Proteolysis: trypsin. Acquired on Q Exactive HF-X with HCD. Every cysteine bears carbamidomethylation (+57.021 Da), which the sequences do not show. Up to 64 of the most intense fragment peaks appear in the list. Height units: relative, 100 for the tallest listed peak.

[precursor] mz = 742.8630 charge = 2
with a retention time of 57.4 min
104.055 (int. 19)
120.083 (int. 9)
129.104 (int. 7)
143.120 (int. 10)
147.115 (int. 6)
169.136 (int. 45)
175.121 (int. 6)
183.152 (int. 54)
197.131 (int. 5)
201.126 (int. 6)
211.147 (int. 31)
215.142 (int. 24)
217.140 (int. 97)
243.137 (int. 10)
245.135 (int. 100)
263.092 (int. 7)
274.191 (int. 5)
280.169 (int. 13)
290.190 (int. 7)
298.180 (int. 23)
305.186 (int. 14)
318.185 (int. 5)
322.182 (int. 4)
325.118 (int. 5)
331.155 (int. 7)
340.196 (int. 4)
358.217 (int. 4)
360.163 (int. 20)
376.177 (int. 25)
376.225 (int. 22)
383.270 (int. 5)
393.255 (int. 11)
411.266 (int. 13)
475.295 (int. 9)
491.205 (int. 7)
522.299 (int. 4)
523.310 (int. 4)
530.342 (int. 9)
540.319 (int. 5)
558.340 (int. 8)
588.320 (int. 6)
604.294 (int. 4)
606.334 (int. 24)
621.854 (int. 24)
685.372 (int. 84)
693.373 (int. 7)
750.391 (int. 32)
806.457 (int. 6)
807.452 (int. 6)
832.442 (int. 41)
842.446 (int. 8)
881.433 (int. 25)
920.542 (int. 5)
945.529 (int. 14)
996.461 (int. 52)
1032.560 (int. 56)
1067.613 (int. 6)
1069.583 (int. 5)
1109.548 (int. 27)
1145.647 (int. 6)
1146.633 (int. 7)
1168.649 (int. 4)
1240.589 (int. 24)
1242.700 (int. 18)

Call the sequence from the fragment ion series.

The 2+ precursor ion, m/z 742.8630, has neutral mass 1483.711 Da.

Reading from the C-terminal end, the y series starts at water plus a proton (19.018):
y1 147.115: +128.097 = K
y3 305.186: +158.071 = tentatively A + S, or G + T, order unknown
y4 376.225: +71.039 = A
y5 475.295: +99.070 = V
y6 606.334: +131.039 = M
y7 693.373: +87.039 = S
y8 750.391: +57.018 = G
y9 881.433: +131.042 = M
y10 996.461: +115.028 = D
y11 1109.548: +113.087 = L/I
y12 1240.589: +131.041 = M
The last y ion falls 244.13 short of MH+, which corresponds to tentatively F + P, or L/I + M, order unknown

b series | from N-terminus | start H+ (1.007):
b2 245.135: +244.128 = tentatively F + P, or L/I + M, order unknown
b3 376.177: +131.042 = M
b5 604.294: +228.117 = tentatively D + L/I, or E + V, order unknown

So far the sequence reads (244.128 Da)MLDMGSMVA(158.071 Da)K, with masses in place of the unread parts. L stands for leucine or isoleucine, which have the same mass.

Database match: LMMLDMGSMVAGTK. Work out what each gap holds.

Gap 244.128 -> LM (244.125)
Gap 158.071 -> GT (158.069)
The whole peptide comes to 1483.691 Da, against 1483.711 measured.

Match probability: 99%
Fragment matches: Imm-M (104.06), y1-H2O+ (129.10), y1+ (147.12), a2+ (217.14), b2+ (245.14), internal-MM (263.09), y3+ (305.19), y4-H2O+ (358.22), internal-MLD (360.16), b3+ (376.18), y4+ (376.23), y5+ (475.30), internal-MMLD (491.21), y6-H2O+ (588.32), b5+ (604.29), y6+ (606.33), y7+ (693.37), y8+ (750.39), y9+ (881.43), y10+ (996.46), y11+ (1109.55), y12+ (1240.59)
Another precursor seems to contribute: EIPISLFPGQEVR/2 at m/z 742.92, with y1+ (175.12), b2+ (243.14), y2+ (274.19), y6+ (685.37), y7+ (832.44), y8+ (945.53), y9+ (1032.56), y10+ (1145.65), y11+ (1242.70)